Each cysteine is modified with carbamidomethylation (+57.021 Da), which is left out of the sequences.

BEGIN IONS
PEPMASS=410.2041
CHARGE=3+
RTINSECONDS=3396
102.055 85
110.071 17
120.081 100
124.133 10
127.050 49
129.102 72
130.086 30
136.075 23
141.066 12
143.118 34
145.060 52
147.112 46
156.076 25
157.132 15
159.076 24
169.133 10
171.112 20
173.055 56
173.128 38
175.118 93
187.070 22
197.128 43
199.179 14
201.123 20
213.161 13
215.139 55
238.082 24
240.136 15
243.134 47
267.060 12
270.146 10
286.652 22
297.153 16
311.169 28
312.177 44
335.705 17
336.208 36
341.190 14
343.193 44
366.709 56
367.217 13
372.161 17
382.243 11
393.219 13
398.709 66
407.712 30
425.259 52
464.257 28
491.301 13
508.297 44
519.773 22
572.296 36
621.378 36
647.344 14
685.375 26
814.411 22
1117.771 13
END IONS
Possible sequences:
- DGELEIM[Oxidation]LHR	0.99
Modified residues: oxidation on M7
Precursor error: -1.1 ppm
Matched intensity: 41%
Bond coverage: 8 of 9
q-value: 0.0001
Observed mass: 1227.590 Da
Order not shown by the fragments: D1-G2
Fragment assignments: 102.055 [immonium E]; 110.071 [immonium H]; 145.060 [a2]; 173.055 [b2]; 175.118 [y1]; 286.652 [y4(2+)]; 312.177 [y2]; 343.193 [y5(2+)]; 398.709 [y6-18(2+)]; 407.712 [y6(2+)]; 425.259 [y3]; 464.257 [y7(2+)]; 508.297 [y4-64]; 519.773 [y8-18(2+)]; 572.296 [y4]; 621.378 [y5-64]; 685.375 [y5]

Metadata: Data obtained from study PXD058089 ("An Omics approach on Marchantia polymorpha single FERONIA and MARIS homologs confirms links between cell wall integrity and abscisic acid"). Species sampled: Marchantia polymorpha. Enzyme: trypsin. The mass spectrometer used was Q Exactive Plus, with HCD as the fragmentation method.